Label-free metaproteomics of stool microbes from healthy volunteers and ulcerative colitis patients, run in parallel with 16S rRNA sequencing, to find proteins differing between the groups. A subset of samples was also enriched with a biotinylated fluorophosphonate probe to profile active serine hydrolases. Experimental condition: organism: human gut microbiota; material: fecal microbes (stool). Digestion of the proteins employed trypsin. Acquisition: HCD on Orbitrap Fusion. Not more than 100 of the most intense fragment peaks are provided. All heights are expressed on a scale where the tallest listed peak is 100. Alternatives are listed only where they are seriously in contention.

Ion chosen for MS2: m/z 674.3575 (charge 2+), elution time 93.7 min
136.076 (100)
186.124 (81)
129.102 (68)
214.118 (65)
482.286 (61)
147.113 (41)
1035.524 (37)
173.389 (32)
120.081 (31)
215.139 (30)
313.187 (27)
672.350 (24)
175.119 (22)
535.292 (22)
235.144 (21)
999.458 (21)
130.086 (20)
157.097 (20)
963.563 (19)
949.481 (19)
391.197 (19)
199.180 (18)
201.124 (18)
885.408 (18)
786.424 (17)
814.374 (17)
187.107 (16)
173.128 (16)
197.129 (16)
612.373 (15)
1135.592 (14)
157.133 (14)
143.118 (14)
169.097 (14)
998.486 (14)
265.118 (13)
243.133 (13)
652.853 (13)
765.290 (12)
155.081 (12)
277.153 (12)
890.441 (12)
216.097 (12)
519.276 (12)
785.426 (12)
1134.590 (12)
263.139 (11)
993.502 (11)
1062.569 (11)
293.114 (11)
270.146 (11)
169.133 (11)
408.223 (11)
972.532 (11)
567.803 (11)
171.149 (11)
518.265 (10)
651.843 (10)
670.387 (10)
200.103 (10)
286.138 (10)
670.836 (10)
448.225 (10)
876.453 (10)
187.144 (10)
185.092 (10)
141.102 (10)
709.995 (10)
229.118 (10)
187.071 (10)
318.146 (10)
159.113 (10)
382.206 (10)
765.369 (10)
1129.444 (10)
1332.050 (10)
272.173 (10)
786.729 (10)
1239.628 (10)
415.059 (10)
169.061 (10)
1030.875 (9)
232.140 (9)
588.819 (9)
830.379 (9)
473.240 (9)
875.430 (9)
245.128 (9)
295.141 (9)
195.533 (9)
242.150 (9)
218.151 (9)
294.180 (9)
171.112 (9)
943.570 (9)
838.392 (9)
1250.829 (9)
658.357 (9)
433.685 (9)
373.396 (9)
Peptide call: NVVSYLHGLM[Oxidation]AK (confidence 99%)
Mods: oxidation on M10; Chemical formula: C60H98N16O17S; Cleavages seen: 7 of 11; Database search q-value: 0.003; Measured neutral mass: 1346.700 Da; Order not fixed by the main ion series: N1-V2, S4-Y5, G8-M10
Annotated peaks: 129.102: y1-H2O, 130.086: y1-NH3, 136.076: Y immonium, 147.113: y1, 186.124: a2, 201.124: y2-NH3, 214.118: b2, 218.151: y2, 313.187: b3, 318.146: int(GLM[Oxidation]), 382.206: b4-H2O, 518.265: y9++, 535.292: y5, 567.803: y10++, 658.357: b6-H2O, 672.350: y6, 785.426: y7, 1035.524: y9, 1134.590: y10, 1135.592: y10 isotope